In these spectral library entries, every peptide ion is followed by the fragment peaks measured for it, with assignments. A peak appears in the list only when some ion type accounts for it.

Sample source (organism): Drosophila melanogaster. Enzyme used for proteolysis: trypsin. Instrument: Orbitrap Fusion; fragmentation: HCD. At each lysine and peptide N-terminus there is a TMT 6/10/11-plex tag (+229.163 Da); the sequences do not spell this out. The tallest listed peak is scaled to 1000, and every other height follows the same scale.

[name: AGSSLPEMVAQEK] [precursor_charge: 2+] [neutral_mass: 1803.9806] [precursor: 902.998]
peak m/z int assignment
1 199.108 29 PE-CO internal
2 227.103 115 PE internal
3 230.170 1000 whole tag
4 273.212 143 a1
5 301.207 186 b1
6 358.143 104 PEM internal
7 358.228 129 b2
8 376.275 456 y1
9 417.266 113 a3
10 445.261 242 b3
11 457.212 51 PEMV internal
12 487.308 28 y2-H2O
13 504.298 241 a4
14 505.318 251 y2
15 514.282 136 b4-H2O
16 528.249 33 PEMVA internal
17 532.293 790 b4
18 615.366 45 y3-H2O
19 616.348 52 y3-NH3
20 617.382 455 a5
21 627.366 103 b5-H2O
22 633.377 217 y3
23 645.377 649 b5
24 656.307 33 PEMVAQ internal
25 704.414 376 y4
26 803.482 118 y5
27 843.478 68 a7
28 871.472 279 b7
29 894.491 63 p-NH3++
30 934.523 131 y6
31 974.519 53 a8
32 1002.513 235 b8
33 1063.564 35 y7
34 1064.568 35 y7 M+1
35 1101.580 144 b9
36 1143.602 30 y8-NH3
37 1160.618 424 y8
38 1161.621 446 y8 M+1
39 1172.618 74 b10
40 1173.622 75 b10 M+1
41 1273.699 40 y9
42 1274.704 43 y9 M+1
43 1300.680 36 b11
44 1301.679 45 b11 M+1
45 1360.733 29 y10
46 1361.735 29 y10 M+1
47 1429.716 28 b12
48 1430.721 41 b12 M+1
$$$$
Reliability: very strong, 99%

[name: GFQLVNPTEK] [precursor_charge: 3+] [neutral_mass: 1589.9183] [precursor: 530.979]
peak m/z int assignment
1 120.081 31 Imm-F
2 171.113 44 PT-CO internal
3 181.097 17 PT-H2O internal
4 199.108 28 PT internal
5 212.103 19 NP internal
6 214.119 23 VN internal
7 230.170 159 whole tag
8 287.191 39 b1
9 343.207 19 y4-H2O++
10 352.213 121 y4++
11 376.275 268 y1
12 406.264 86 a2
13 434.260 191 b2
14 487.308 77 y2-H2O
15 505.318 312 y2
16 534.324 131 a3
17 562.318 1000 b3
18 588.356 57 y3-H2O
19 606.366 317 y3
20 647.408 207 a4
21 658.377 18 b4-NH3
22 675.403 746 b4
23 685.408 64 y4-H2O
24 703.419 454 y4
25 746.477 49 a5
26 774.472 175 b5
27 799.452 14 y5-H2O
28 800.435 35 y5-NH3
29 817.462 136 y5
30 860.520 18 a6
31 888.515 115 b6
$$$$
Reliability: very strong, 99%

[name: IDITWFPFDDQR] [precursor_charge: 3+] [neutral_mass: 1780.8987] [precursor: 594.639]
peak m/z int assignment
1 120.081 742 Imm-F
2 159.091 601 Imm-W
3 175.118 109 y1
4 217.133 161 FP-CO internal
5 230.169 132 whole tag
6 245.127 50 FP internal
7 286.150 89 y2-NH3
8 303.176 843 y2
9 315.258 52 a1
10 343.253 107 b1
11 360.154 56 PFD internal
12 389.178 116 y6++
13 418.203 156 y3
14 458.280 577 b2
15 475.181 83 PFDD internal
16 533.230 197 y4
17 543.369 70 a3
18 571.363 330 b3
19 644.417 83 a4
20 654.400 441 b4-H2O
21 672.411 895 b4
22 680.298 394 y5
23 760.324 61 y6-NH3
24 777.350 1000 y6
25 830.496 196 a5
26 840.479 134 b5-H2O
27 858.490 212 b5
28 924.418 100 y7
$$$$
Reliability: very strong, 99%

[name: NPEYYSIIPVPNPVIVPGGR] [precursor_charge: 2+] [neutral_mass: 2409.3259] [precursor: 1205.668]
peak m/z int assignment
1 169.133 73 PV-CO internal
2 175.119 76 y1
3 197.128 72 PV internal
4 212.102 216 PN internal
5 227.102 99 PE internal
6 230.170 587 whole tag
7 309.155 49 PNP internal
8 310.211 107 IPV internal
9 316.217 311 a1
10 344.212 1000 b1
11 369.187 173 y4-NH3
12 386.213 493 y4
13 390.165 121 PEY internal
14 408.223 274 PVPN internal
15 409.279 62 PVIV internal
16 441.264 78 b2
17 485.281 166 y5
18 521.307 173 PNPVI internal
19 542.312 150 a3
20 553.228 57 PEYY internal
21 553.280 53 b3-NH3
22 570.307 511 b3
23 598.365 94 y6
24 604.344 45 PVPNPV internal
25 620.375 152 PNPVIV internal
26 640.260 62 PEYYS internal
27 705.375 143 a4
28 733.370 369 b4
29 794.486 208 y8
30 868.438 106 a5
31 891.503 61 y9-NH3
32 896.433 287 b5
33 955.469 56 a6
34 965.454 203 b6-H2O
35 983.465 502 b6
36 1005.581 366 y10
37 1068.553 99 a7
38 1078.537 208 b7-H2O
39 1096.548 287 b7
40 1104.649 43 y11
41 1201.701 805 y12
42 1209.631 275 b8
43 1314.785 216 y13
44 1315.788 246 y13 M+1
45 1405.754 54 b10
46 1406.755 58 b10 M+1
47 1427.868 72 y14
48 1428.872 97 y14 M+1
49 1514.899 124 y15
50 1515.904 197 y15 M+1
51 1677.963 86 y16
52 1678.964 158 y16 M+1
$$$$
Reliability: very strong, 99%

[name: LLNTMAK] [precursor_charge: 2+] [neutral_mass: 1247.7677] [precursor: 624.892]
peak m/z int assignment
1 230.170 1000 whole tag
2 315.259 260 a1
3 343.254 456 b1
4 376.276 504 y1
5 428.344 47 a2
6 447.313 211 y2
7 456.338 205 b2
8 570.382 171 b3
9 578.354 157 y3
10 615.886 43 p-H2O++
11 616.379 102 p-NH3++
12 643.434 59 a4
13 671.430 159 b4
14 679.401 153 y4
15 774.475 38 a5
16 776.417 29 y5-NH3
17 793.445 268 y5
18 802.470 128 b5
19 873.507 93 b6
20 906.529 302 y6
$$$$
Reliability: very strong, 99%

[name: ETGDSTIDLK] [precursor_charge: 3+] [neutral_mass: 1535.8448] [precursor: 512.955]
peak m/z int assignment
1 201.123 82 ID-CO internal
2 229.118 50 ID internal
3 230.170 397 whole tag
4 331.217 66 a1
5 359.212 178 b1
6 376.275 835 y1
7 460.259 99 b2
8 489.359 654 y2
9 517.281 187 b3
10 586.375 65 y3-H2O
11 604.385 1000 y3
12 632.307 648 b4
13 691.345 53 a5
14 701.329 281 b5-H2O
15 717.469 120 y4
16 719.339 338 b5
17 792.391 211 a6
18 802.376 486 b6-H2O
19 820.387 406 b6
20 1048.498 104 b8
$$$$
Reliability: very strong, 99%